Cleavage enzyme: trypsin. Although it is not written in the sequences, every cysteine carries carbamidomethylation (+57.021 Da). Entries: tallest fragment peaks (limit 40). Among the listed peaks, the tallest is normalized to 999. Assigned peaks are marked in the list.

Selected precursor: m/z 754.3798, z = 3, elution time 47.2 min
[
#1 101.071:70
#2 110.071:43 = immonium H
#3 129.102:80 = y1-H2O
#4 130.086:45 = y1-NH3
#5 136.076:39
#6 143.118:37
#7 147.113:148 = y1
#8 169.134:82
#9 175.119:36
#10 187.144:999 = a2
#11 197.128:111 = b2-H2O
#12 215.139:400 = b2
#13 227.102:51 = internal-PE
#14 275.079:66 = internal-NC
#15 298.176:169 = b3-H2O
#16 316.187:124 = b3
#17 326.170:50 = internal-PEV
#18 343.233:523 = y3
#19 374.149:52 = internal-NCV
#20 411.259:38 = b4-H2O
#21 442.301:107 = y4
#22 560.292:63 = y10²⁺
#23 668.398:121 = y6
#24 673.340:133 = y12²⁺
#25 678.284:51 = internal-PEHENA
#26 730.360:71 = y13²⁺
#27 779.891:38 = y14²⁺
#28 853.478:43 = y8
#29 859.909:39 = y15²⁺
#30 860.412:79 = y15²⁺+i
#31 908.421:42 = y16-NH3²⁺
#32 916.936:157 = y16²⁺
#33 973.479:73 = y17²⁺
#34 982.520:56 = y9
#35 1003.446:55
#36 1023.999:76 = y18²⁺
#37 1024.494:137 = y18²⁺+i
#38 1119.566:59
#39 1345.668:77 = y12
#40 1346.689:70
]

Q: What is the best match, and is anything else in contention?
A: TLTLNCVNPEHENAPEVPVK
Match confidence: 99%
Lower-ranked matches: none close

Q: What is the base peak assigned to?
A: The peak at m/z 187.144 comes from a2, that is, the first 2 residues (TL), charge 1+, minus CO.

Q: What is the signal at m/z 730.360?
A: m/z: 730.360 | Ion: y13²⁺ | Description: the last 13 residues (NPEHENAPEVPVK), charge 2+

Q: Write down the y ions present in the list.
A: y1, y3, y4, y6, y8, y9, y10, y12, y13, y14, y15, y16, y17 and y18.

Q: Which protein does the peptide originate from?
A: Plexin-A1 (Plxna1, P70206, Mus musculus), residues 1500 to 1519 (not unique: other genes encoding it, 1).